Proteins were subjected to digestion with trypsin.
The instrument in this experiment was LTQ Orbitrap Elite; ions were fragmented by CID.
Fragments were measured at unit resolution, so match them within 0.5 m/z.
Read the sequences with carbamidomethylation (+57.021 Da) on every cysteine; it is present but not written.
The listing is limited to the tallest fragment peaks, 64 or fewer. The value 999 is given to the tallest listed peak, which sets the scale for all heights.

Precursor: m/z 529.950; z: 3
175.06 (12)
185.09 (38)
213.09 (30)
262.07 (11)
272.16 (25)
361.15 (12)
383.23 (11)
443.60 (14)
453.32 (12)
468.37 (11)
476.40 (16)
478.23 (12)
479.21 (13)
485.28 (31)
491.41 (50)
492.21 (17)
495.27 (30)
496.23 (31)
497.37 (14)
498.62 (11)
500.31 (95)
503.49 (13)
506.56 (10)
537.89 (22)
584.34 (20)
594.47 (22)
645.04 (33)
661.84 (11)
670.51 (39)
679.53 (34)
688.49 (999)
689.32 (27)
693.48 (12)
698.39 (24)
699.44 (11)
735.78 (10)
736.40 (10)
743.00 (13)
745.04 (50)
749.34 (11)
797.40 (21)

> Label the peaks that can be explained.
537.89 (y10^2+), 594.47 (y11^2+ +I), 645.04 (y12^2+ +T), 688.49 (y13^2+ +S), 745.04 (y14^2+ +I), 213.09 (b2 +VI), 679.53 (y13-H2O^2+), 496.23 (b5-H2O), 185.09 (a2), 272.16 (a3), 497.37 (b5-H2O isotope)

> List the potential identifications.
VISTITSHGPGYLDK
Certainty: confident, 99%
Alternatives: n/a

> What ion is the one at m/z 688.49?
What appears at m/z 688.49 is y13^2+, namely the last 13 residues (STITSHGPGYLDK), charge 2+.